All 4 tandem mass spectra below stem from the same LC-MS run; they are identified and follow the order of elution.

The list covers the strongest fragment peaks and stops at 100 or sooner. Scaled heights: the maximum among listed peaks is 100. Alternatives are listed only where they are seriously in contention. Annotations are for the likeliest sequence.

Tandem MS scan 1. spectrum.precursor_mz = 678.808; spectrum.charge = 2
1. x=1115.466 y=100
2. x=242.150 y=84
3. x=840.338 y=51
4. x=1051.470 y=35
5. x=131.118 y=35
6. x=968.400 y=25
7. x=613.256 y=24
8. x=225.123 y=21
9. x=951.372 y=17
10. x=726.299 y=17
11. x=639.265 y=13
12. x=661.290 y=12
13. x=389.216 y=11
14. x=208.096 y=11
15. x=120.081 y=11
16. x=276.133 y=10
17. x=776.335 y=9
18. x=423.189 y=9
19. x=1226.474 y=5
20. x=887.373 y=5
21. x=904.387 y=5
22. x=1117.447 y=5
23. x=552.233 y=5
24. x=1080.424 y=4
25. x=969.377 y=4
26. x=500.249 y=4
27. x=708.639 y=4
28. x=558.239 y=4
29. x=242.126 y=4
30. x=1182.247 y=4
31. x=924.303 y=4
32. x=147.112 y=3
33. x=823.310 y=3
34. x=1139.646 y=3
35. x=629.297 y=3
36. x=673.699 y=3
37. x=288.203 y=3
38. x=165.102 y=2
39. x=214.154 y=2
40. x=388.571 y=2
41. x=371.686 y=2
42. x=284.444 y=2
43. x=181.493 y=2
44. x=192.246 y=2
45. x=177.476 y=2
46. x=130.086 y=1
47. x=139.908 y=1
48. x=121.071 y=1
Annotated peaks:
- 147.112: y1
- 423.189: y3
- 552.233: y4
- 639.265: y5
- 726.299: y6
- 840.338: y7
- 968.400: y8
- 1115.466: y9
- 558.239: y9++
- 242.150: b2
- 389.216: b3
- 130.086: y1-NH3
- 823.310: y7-NH3
- 951.372: y8-NH3
- 1051.470: y9-CH4SO
- 613.256: y10-H2O++
- 225.123: b2-NH3
- 500.249: b4-NH3
- 214.154: a2
- 276.133: QF internal
- 120.081: imm F
First choice: LQFQNSSEM(ox)EK (near certain)
Elemental formula: C56H89N15O22S

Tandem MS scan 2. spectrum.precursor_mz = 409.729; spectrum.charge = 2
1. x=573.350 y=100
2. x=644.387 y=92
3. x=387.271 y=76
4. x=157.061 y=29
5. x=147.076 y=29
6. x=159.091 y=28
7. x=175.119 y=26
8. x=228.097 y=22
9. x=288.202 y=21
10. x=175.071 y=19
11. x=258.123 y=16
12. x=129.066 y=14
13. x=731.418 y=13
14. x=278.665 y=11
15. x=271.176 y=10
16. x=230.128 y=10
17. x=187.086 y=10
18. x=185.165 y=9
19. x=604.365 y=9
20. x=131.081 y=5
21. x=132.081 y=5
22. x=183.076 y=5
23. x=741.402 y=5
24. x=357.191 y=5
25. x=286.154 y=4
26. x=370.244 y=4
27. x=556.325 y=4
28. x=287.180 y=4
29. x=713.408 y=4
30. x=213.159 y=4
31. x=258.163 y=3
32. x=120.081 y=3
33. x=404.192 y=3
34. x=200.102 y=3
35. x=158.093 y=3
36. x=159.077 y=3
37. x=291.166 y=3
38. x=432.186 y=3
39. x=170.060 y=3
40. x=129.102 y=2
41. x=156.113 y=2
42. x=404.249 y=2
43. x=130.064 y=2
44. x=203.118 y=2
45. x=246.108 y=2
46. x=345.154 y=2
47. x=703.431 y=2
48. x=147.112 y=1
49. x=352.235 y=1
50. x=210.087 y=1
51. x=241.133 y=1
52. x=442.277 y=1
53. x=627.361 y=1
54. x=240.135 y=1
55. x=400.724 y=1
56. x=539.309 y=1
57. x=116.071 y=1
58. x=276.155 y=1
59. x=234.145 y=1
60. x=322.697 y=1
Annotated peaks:
- 175.119: y1
- 288.202: y2
- 387.271: y3
- 573.350: y4
- 287.180: y4++
- 644.387: y5
- 322.697: y5++
- 731.418: y6
- 175.071: b2
- 246.108: b3
- 432.186: b4
- 158.093: y1-NH3
- 271.176: y2-NH3
- 370.244: y3-NH3
- 556.325: y4-NH3
- 278.665: y4-NH3++
- 627.361: y5-NH3
- 713.408: y6-H2O
- 157.061: b2-H2O
- 228.097: b3-H2O
- 147.076: a2
- 404.192: a4
- 400.724: parent-H2O++
- 131.081: SA-CO internal
- 159.077: SA internal
- 185.165: VI-CO internal
- 213.159: VI internal
- 230.128: AW-CO internal
- 258.123: AW internal
- 286.154: WV internal
- 345.154: SAW internal
- 357.191: AWV internal
- 159.091: imm W
First choice: SSAWVIR (near certain)
Elemental formula: C37H59N11O10

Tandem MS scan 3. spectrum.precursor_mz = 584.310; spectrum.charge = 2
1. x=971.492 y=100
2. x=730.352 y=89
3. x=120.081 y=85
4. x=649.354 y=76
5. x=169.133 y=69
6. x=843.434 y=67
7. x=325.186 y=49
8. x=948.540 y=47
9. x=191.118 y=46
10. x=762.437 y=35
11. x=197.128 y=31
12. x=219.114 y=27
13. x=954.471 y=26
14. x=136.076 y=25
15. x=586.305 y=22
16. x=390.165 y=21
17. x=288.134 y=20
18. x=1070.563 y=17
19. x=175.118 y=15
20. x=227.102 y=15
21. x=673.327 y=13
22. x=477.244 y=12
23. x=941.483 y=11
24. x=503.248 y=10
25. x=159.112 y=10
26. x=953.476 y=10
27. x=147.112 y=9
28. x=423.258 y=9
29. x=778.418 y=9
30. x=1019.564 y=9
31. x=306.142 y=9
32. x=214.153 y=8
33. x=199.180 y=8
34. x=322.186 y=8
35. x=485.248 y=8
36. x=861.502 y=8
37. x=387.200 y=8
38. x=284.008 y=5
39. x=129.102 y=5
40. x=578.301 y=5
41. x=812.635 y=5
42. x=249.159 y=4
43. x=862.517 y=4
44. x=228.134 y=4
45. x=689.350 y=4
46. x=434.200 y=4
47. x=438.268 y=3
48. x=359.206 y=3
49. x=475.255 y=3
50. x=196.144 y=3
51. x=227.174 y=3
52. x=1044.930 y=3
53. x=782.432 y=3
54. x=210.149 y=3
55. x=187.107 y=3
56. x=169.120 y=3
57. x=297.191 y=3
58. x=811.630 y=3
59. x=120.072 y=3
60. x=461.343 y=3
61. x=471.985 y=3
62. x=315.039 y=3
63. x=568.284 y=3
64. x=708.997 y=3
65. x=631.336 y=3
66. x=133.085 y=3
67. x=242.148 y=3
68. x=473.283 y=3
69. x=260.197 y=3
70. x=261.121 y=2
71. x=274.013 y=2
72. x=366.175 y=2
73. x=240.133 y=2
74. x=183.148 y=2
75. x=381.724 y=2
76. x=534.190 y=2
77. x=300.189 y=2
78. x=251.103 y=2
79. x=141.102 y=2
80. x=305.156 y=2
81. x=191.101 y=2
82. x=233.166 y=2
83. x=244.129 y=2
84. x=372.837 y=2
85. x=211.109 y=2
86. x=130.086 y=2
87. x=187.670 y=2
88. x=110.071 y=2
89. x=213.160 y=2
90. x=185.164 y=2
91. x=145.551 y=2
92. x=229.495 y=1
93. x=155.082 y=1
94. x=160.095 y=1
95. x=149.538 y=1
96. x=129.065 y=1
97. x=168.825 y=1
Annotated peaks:
- 175.118: y1
- 322.186: y2
- 485.248: y3
- 673.327: y5
- 730.352: y6
- 843.434: y7
- 971.492: y8
- 1070.563: y9
- 197.128: b2
- 325.186: b3
- 438.268: b4
- 305.156: y2-NH3
- 568.284: y4-H2O
- 953.476: y8-H2O
- 954.471: y8-NH3
- 477.244: y8-H2O++
- 169.133: a2
- 297.191: a3
- 214.153: QL-CO internal
- 228.134: VQ internal
- 242.148: QL internal
- 120.081: imm F
- 136.076: imm Y
First choice: PVQLGSTYFR (near certain)
Elemental formula: C54H82N14O15

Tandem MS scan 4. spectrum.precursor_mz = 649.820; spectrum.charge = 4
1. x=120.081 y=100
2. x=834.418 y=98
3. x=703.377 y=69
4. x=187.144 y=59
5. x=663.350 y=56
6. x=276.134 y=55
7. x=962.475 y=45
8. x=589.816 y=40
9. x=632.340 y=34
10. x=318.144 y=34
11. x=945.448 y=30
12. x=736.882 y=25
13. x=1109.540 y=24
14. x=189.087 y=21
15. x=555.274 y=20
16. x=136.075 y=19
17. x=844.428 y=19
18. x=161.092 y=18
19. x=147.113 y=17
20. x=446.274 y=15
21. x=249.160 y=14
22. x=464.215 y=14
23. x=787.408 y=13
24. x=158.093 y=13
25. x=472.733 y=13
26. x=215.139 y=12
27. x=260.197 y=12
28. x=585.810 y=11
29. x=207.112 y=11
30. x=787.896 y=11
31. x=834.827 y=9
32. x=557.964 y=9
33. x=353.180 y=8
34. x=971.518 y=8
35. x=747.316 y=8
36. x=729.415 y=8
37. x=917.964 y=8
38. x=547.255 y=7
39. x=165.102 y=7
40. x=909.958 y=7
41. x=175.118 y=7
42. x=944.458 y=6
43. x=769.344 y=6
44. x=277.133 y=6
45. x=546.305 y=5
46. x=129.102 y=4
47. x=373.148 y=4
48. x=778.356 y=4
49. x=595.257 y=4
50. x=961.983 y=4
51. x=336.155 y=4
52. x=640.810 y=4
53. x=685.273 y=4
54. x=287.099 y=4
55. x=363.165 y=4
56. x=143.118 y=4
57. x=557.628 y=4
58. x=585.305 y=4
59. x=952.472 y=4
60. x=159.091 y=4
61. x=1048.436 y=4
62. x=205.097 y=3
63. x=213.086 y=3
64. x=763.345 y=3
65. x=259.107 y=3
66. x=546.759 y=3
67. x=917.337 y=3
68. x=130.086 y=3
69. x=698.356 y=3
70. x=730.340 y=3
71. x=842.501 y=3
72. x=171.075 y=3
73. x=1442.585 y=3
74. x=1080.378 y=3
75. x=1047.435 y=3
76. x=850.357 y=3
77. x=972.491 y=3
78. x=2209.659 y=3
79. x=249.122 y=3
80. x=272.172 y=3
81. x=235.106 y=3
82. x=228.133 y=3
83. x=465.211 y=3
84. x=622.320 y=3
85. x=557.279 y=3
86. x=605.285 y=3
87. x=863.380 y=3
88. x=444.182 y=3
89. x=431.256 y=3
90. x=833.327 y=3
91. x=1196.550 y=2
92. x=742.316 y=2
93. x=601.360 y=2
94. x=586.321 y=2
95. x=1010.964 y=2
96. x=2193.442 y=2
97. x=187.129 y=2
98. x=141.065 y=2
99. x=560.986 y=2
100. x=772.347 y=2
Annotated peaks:
- 147.113: y1
- 260.197: y2
- 446.274: y3
- 632.340: y5
- 703.377: y6
- 834.418: y7
- 962.475: y8
- 1109.540: y9
- 555.274: y9++
- 129.102: y1-H2O
- 130.086: y1-NH3
- 944.458: y8-H2O
- 945.448: y8-NH3
- 472.733: y8-H2O++
- 546.759: y9-NH3++
- 161.092: TS-CO internal
- 171.075: TS-H2O internal
- 189.087: TS internal
- 207.112: SF-CO internal
- 213.086: DP internal
- 235.106: SF internal
- 276.134: FQ internal
- 318.144: TSF-H2O internal
- 336.155: TSF internal
- 363.165: SFQ internal
- 373.148: GEW internal
- 464.215: TSFQ internal
- 120.081: imm F
- 159.091: imm W
First choice: (ac)-M(ox)RLAC(cam)RLDPKTSFQMAGEWLK (very likely)
Elemental formula: C113H182N32O32S3

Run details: Species: Homo sapiens. Which fragmentation method? HCD.